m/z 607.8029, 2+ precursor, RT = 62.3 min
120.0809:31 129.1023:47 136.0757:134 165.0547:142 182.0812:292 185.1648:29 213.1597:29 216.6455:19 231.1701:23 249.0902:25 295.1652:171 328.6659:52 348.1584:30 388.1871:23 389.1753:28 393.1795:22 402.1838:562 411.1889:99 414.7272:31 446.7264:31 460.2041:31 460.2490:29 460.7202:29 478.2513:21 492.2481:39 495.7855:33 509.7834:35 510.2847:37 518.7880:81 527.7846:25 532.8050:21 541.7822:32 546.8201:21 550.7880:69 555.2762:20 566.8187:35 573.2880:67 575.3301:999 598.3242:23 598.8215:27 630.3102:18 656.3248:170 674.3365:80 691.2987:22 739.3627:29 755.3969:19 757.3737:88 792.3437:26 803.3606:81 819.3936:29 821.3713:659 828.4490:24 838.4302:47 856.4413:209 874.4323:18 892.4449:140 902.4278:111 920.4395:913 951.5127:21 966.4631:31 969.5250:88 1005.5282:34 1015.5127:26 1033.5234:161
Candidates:
* KTDDLTM[Oxidation]VLY | confident, 99%
Elemental formula: C53H87N11O19S
Monoisotopic mass: 1213.5900 Da
Error: +1.0 ppm
Matched intensity: 67%
Organism: Homo sapiens
Precursor neutral mass: 1213.591 Da
Order taken from the database: K1-D4
Peak assignments:
| m/z | ion |
|---|---|
| 136.0757 | imm Y |
| 182.0812 | y1 |
| 185.1648 | internal-VL-CO |
| 213.1597 | internal-VL |
| 249.0902 | internal-TM[Oxidation] |
| 295.1652 | y2 |
| 328.6659 | b6-H2O^2 |
| 348.1584 | internal-TM[Oxidation]V |
| 402.1838 | b7-H2O^2 |
| 411.1889 | b7^2 |
| 460.2041 | b4 |
| 460.7202 | b8^2 |
| 555.2762 | b5-H2O |
| 573.2880 | b5 |
| 656.3248 | b6-H2O |
| 674.3365 | b6 |
| 755.3969 | y6 |
| 757.3737 | b7-CH4SO |
| 803.3606 | b7-H2O |
| 821.3713 | b7 |
| 856.4413 | b8-CH4SO |
| 892.4449 | a8 |
| 902.4278 | b8-H2O |
| 920.4395 | b8 |
| 969.5250 | b9-CH4SO |
| 1005.5282 | a9 |
| 1015.5127 | b9-H2O |
| 1033.5234 | b9 |

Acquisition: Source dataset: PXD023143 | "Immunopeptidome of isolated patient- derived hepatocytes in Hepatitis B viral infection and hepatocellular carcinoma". The sample material stems from Homo sapiens. Protease treatment was omitted before the peptides were measured. The fragmentation method was HCD, and the measurements were made on Orbitrap Fusion Lumos.